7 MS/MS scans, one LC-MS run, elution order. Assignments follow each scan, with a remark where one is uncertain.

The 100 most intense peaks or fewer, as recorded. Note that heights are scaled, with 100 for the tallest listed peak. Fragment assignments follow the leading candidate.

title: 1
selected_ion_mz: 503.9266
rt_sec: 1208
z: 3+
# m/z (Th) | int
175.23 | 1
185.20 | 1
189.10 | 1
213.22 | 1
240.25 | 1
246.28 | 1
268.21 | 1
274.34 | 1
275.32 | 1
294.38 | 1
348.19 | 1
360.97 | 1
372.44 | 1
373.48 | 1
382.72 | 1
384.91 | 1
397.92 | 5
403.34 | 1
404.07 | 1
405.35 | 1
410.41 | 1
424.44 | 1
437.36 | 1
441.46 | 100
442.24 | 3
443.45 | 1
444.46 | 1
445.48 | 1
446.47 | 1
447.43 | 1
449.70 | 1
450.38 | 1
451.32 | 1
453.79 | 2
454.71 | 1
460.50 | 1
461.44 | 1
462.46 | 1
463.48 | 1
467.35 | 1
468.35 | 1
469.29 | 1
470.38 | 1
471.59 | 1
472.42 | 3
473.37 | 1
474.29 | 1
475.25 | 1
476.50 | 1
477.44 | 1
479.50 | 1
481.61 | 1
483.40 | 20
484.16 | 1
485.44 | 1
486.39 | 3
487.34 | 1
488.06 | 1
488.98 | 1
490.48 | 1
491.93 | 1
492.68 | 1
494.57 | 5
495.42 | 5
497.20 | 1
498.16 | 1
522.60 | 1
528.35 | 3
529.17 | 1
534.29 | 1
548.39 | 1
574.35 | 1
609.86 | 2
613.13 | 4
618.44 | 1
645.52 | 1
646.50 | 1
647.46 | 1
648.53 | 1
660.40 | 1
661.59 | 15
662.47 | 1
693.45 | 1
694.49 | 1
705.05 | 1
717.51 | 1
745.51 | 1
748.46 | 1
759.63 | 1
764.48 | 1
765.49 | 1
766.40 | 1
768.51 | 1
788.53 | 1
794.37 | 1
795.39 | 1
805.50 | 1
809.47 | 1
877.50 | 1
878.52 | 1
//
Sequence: no peptide assigned
Measured neutral mass: 1508.758 Da

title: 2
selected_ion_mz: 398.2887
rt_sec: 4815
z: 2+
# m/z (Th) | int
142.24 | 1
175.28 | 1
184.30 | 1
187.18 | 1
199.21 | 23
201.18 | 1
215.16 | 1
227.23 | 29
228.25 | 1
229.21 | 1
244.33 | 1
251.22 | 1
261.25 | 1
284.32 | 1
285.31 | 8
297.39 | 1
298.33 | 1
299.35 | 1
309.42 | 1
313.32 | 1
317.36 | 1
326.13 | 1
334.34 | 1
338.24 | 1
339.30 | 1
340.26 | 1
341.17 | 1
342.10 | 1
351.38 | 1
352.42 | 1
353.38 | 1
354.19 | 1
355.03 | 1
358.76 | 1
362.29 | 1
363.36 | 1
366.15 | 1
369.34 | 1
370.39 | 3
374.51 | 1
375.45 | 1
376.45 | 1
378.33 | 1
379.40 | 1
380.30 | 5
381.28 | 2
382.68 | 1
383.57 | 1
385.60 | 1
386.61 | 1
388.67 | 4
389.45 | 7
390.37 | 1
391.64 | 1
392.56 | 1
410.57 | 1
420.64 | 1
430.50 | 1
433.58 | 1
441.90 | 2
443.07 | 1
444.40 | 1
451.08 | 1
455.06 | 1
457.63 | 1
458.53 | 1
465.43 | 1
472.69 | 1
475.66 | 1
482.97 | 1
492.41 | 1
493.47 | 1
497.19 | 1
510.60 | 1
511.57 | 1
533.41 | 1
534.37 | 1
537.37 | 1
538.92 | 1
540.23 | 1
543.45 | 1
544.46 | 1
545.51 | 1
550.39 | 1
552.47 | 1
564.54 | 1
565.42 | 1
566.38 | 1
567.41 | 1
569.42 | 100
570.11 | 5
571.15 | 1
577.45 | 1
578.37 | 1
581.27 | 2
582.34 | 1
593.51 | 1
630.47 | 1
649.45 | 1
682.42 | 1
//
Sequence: none found
Measured neutral mass: 794.563 Da

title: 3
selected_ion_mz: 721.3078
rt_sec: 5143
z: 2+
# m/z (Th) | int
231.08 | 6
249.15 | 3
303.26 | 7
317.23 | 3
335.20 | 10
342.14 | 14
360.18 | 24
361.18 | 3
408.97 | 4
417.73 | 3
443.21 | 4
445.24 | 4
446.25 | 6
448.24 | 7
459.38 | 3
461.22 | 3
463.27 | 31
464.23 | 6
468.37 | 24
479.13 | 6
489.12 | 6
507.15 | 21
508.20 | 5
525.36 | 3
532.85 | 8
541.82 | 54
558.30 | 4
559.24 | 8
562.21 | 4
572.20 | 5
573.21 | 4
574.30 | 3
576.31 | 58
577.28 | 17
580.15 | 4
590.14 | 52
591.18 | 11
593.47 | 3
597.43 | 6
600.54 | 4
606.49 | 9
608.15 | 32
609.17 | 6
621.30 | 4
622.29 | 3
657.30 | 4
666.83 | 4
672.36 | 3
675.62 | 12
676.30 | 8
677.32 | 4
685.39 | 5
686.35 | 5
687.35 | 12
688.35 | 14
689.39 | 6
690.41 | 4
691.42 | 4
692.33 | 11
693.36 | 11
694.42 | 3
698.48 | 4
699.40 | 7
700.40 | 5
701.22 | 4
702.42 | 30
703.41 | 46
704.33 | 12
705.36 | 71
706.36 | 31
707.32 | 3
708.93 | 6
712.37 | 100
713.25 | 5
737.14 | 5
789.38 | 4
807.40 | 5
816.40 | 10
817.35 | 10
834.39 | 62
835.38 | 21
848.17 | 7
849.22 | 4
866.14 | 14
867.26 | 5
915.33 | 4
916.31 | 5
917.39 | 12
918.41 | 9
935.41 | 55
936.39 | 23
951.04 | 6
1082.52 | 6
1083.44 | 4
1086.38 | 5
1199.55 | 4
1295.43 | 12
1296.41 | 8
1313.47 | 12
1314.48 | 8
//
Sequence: not identified
Measured neutral mass: 1440.601 Da

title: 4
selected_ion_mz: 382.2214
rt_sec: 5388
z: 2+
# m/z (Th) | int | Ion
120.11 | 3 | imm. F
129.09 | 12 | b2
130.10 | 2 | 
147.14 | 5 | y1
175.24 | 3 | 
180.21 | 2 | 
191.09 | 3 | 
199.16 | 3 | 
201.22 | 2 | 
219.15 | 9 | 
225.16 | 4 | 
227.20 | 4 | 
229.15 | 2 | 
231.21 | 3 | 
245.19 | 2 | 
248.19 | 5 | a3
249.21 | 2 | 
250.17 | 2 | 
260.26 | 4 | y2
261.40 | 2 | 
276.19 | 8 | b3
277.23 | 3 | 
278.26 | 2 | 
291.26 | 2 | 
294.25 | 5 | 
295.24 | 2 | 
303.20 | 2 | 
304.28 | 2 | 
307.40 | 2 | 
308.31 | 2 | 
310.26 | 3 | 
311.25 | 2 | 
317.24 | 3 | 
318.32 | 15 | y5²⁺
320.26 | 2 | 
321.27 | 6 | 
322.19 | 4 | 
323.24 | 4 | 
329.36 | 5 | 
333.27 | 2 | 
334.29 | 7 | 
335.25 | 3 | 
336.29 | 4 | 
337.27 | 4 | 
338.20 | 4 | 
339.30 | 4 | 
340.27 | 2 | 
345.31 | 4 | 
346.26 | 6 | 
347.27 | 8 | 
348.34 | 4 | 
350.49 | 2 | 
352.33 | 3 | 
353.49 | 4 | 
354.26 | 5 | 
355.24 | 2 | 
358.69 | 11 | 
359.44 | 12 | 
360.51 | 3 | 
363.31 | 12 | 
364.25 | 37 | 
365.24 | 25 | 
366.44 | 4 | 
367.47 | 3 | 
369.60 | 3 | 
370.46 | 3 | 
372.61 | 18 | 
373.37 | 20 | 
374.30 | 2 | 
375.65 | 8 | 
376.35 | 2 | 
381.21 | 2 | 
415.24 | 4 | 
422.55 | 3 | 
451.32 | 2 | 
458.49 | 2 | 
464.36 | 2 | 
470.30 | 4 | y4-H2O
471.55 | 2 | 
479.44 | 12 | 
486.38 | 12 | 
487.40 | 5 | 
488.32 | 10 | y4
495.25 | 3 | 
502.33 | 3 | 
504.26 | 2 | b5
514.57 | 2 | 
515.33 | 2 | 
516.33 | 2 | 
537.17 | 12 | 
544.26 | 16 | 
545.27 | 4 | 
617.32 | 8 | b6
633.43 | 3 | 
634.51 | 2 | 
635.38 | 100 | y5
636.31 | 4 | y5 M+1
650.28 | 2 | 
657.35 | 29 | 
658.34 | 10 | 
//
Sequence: GAFDILK
Confidence in the match: very likely, 90%
Modifications: none
Monoisotopic mass: 762.4276 Da
Measured neutral mass: 762.428 Da

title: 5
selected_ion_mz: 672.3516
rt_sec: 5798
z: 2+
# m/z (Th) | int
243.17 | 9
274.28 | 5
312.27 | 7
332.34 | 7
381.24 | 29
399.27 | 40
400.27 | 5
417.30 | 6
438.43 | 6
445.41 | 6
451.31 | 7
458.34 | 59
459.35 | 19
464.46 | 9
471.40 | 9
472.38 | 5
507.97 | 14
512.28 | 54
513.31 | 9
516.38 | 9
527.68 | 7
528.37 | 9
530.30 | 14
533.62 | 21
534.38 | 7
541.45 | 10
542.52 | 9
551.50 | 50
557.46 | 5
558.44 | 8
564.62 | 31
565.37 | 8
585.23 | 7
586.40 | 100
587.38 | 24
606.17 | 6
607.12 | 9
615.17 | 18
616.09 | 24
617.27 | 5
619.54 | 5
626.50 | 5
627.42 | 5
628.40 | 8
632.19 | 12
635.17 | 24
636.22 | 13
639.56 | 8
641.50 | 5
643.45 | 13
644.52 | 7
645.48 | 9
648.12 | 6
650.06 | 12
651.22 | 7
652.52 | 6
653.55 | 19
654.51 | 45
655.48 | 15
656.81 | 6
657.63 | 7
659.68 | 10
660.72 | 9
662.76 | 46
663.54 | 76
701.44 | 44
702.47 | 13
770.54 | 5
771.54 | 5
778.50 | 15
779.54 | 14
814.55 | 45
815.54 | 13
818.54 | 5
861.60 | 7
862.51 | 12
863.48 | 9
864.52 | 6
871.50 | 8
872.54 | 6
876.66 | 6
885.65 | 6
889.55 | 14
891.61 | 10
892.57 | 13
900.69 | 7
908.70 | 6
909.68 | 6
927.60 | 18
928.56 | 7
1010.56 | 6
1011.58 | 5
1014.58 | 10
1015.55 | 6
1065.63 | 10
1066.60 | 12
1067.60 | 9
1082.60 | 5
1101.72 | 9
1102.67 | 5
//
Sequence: no reliable match
Measured neutral mass: 1342.689 Da

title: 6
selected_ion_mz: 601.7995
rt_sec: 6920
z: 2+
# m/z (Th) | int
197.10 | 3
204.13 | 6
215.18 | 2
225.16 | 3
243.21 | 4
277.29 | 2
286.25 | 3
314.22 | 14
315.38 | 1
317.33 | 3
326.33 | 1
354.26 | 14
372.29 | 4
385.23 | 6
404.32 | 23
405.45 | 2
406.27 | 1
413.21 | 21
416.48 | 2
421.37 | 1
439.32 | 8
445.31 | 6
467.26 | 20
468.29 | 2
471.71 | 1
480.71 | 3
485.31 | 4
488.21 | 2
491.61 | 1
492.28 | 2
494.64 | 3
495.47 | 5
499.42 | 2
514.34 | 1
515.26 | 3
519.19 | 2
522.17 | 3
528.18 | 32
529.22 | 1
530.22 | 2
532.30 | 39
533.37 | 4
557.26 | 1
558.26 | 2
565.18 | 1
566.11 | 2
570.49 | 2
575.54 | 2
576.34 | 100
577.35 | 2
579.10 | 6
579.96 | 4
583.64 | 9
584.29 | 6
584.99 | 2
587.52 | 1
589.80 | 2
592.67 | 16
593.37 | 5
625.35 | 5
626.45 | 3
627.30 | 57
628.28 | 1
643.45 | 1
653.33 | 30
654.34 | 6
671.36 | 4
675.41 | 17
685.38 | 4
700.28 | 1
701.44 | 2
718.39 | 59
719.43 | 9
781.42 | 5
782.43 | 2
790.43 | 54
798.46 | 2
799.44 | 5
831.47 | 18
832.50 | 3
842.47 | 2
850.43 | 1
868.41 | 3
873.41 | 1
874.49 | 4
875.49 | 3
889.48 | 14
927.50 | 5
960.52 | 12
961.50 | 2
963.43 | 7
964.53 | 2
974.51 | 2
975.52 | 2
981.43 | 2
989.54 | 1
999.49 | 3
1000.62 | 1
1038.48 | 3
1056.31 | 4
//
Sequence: unidentified
Measured neutral mass: 1201.584 Da

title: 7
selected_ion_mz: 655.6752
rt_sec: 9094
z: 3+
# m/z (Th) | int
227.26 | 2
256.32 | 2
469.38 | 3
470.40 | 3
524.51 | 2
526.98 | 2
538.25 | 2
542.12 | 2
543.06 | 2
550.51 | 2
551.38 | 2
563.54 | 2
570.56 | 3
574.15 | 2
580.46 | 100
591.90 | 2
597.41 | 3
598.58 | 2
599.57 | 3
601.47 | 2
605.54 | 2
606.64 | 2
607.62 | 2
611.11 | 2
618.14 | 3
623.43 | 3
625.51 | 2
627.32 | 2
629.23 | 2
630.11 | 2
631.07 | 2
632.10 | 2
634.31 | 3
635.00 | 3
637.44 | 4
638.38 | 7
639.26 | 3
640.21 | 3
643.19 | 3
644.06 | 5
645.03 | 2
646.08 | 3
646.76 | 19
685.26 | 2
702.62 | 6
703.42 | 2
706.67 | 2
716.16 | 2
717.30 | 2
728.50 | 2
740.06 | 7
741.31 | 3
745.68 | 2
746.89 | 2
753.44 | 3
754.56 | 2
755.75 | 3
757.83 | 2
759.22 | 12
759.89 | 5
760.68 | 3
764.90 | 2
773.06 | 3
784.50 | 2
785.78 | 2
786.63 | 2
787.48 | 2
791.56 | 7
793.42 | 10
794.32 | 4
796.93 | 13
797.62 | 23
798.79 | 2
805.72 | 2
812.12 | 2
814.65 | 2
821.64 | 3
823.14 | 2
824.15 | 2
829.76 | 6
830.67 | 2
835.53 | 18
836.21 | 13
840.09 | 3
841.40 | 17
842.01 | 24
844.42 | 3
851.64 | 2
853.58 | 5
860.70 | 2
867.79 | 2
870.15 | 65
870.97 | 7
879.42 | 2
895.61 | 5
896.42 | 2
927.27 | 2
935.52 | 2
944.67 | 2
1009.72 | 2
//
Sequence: none found
Measured neutral mass: 1964.004 Da

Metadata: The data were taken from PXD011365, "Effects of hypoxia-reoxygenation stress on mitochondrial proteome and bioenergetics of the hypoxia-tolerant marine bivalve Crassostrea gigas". The sample material stems from Magallana gigas. Experimental condition: material: gill mitochondria; extract: phosphoprotein-enriched mitochondrial proteins. Digestion: trypsin. Fragmentation was done with CID. Fragment m/z values are accurate only to about 0.5.